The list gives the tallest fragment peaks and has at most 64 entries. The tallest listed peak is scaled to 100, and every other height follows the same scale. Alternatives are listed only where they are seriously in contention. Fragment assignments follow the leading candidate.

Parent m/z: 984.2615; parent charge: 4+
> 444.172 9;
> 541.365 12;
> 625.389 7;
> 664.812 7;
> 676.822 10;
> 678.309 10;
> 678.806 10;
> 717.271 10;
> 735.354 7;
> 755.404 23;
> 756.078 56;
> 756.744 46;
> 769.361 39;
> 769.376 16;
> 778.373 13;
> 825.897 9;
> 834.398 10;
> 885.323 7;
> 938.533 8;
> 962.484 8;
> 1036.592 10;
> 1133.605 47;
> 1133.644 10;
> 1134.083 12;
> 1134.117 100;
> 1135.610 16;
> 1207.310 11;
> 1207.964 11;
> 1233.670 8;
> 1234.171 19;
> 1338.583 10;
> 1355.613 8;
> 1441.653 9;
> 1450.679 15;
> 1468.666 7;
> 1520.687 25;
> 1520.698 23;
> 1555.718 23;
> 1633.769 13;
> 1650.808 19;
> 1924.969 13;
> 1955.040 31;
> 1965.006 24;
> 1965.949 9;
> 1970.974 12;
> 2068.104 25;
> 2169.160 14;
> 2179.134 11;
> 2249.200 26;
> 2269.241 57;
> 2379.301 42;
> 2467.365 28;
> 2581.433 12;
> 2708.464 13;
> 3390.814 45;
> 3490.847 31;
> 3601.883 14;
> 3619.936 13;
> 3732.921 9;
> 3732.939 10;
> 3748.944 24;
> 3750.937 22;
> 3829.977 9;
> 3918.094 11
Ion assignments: 541.365 is y5, 938.533 is y8 +YSF, 1955.040 is y17, 2068.104 is y18 +L, 2169.160 is y19 +T, 1133.605 is y20²⁺ +P, 756.078 is y20³⁺, 2379.301 is y21 +L, 1233.670 is y22²⁺ +S, 2708.464 is y24 +EI, 3490.847 is y32, 3619.936 is y33 +E, 1207.310 is y33³⁺, 3748.944 is y34 +E, 444.172 is b4, 717.271 is b7 +TGD, 1355.613 is b13, 678.309 is b13²⁺, 1468.666 is b14 +I, 1555.718 is b15 +S, 778.373 is b15²⁺, 2249.200 is y20-NH3, 3601.883 is y33-H2O, 885.323 is b9-NH3, 1338.583 is b13-NH3, 1450.679 is b14-H2O, 769.361 is b15-H2O²⁺, 1650.808 is b16-H2O, 825.897 is b16-H2O²⁺, 678.806 is b13²⁺ iso1, 1134.117 is y20²⁺ iso1, 1234.171 is y22²⁺ iso1
Proposed peptide: NAEETGDNAKPVEISLPTLNGEVENFKVYSFPVVVK (0.90)
Chemical formula: C177H277N43O58
Monoisotopic mass: 3933.0048 Da
Precursor mass error: +3.1 ppm
Matched intensity: 56%
Bonds covered: 14 of 35
Organism: Chryseobacterium nematophagum
Order taken from the database: N1-A2, T5-D7, N8-V12, N20-V28, Y29-F31, P32-K36

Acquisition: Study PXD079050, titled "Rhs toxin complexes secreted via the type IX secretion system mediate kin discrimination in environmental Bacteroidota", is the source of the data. The biological material was derived from Chryseobacterium nematophagum. The protein sample was treated with trypsin for digestion. These spectra were measured on timsTOF HT.